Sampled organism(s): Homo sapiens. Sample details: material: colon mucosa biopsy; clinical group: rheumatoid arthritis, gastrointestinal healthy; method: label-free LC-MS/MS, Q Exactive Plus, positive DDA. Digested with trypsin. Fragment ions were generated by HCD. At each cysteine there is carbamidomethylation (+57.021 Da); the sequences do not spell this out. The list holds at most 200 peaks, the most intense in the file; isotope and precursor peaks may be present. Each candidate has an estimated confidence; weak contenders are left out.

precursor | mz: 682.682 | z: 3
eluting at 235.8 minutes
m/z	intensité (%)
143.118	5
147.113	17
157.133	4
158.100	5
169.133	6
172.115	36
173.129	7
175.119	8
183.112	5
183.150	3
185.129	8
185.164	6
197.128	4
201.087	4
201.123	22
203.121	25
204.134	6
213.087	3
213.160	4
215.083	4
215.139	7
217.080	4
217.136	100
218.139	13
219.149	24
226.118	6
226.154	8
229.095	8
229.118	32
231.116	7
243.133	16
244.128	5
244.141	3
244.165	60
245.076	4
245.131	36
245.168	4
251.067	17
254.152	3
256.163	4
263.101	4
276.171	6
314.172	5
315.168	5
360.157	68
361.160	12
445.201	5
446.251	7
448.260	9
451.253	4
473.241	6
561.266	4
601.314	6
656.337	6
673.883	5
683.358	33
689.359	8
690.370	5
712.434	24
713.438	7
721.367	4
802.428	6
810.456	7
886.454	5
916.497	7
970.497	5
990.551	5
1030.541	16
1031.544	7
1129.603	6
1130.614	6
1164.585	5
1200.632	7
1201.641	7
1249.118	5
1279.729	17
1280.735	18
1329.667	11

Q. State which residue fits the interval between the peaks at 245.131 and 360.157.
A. For a gap of 115.026, the match is aspartate (D), with residue mass 115.027.

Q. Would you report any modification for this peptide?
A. None to report.

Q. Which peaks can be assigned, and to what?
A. 147.113: y(1) +K; 244.165: y(2) +P; 446.251: y(4) +AM; 561.266: y(5) +D; 689.359: y(6) +K; 916.497: y(8) +NI; 1030.541: y(9) +N; 1129.603: y(10) +V; 1200.632: y(11) +A; 1329.667: y(12) +E; 245.131: b(2) +ML; 360.157: b(3) +D; 473.241: b(4) +L; 226.154: y(2)-H2O; 656.337: y(12)-H2O++; 217.136: a(2); 201.087: internal-EA; 201.123: internal-LD-CO; 215.139: internal-LE-CO; 229.118: internal-LD; 243.133: internal-LE; 244.128: internal-KD; 314.172: internal-LEA; 315.168: internal-KDA; 218.139: a(2) iso1; 245.168: y(2) iso1; 361.160: b(3) iso1; 1031.544: y(9) iso1; 1130.614: y(10) iso1; 1201.641: y(11) iso1

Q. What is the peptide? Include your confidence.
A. MLDLMLEAVNNIKDAMPK, confident

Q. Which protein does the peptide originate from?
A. Polypeptide N-acetylgalactosaminyltransferase 3 (GALNT3, Q14435), residues 62 to 79.

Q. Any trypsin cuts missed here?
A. The sequence shows 1: after K13.

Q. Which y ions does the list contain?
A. y1, y2, y4, y5, y6, y8, y9, y10, y11 and y12.